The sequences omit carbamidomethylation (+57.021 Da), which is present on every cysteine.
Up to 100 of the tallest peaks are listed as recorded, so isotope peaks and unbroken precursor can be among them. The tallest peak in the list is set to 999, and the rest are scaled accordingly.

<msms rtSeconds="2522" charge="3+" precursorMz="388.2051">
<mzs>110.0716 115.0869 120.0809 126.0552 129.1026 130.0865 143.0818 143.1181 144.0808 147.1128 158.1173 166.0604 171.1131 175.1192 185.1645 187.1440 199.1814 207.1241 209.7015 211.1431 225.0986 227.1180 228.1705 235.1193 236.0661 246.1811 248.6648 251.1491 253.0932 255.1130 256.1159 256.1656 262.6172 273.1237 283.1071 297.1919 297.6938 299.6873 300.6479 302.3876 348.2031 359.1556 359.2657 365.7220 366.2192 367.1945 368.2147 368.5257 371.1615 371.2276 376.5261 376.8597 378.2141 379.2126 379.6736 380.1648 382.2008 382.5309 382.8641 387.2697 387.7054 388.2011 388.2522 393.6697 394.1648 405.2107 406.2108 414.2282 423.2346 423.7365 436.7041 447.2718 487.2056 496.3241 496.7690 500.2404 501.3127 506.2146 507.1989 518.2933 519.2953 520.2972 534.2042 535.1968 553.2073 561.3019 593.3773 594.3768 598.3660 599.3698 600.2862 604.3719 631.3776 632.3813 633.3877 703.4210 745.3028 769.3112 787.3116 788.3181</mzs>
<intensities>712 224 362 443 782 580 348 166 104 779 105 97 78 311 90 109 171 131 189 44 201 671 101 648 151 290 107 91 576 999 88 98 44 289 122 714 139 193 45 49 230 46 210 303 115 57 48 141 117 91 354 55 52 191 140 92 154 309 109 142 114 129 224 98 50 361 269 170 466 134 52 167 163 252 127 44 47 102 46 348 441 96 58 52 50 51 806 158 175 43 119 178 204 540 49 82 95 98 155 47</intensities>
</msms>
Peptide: [+42.0106]-QFDHPHIVK
Estimated confidence: almost certain
Modifications: acetylation on the N-terminus; Elemental formula: C54H79N15O14; Calculated mass: 1161.5931 Da; Error: +0.3 ppm; Explained intensity: 43%; Bond coverage: 8 of 8; Species: Homo sapiens; Observed mass: 1161.593 Da; Residues the ladder does not order: none
Peak labels:
  110.0716 immonium H
  120.0809 immonium F
  129.1026 y1-H2O
  130.0865 y1-NH3
  143.0818 a1
  147.1128 y1
  228.1705 y2-H2O
  246.1811 y2
  248.6648 y4++
  297.1919 y5++
  297.6938 y5++ isotope
  348.2031 int. PHI
  359.2657 y3
  365.7220 y6++
  382.2008 precursor-H2O+++
  382.5309 precursor-NH3+++
  382.8641 precursor-NH3+++ isotope
  393.6697 b6-H2O++
  394.1648 b6-NH3++
  414.2282 y7-H2O++
  423.2346 y7++
  423.7365 y7++ isotope
  447.2718 int. PHIV
  487.2056 int. DHPH
  496.3241 y4
  496.7690 y8++
  500.2404 b8-NH3++
  553.2073 b4-NH3
  593.3773 y5
  594.3768 y5 isotope
  787.3116 b6-NH3
  788.3181 b6-NH3 isotope

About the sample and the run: The analysed material came from Homo sapiens. Recorded for this sample: material: cultured breast cancer cells. The digesting enzyme was trypsin. Fragmentation was done with HCD.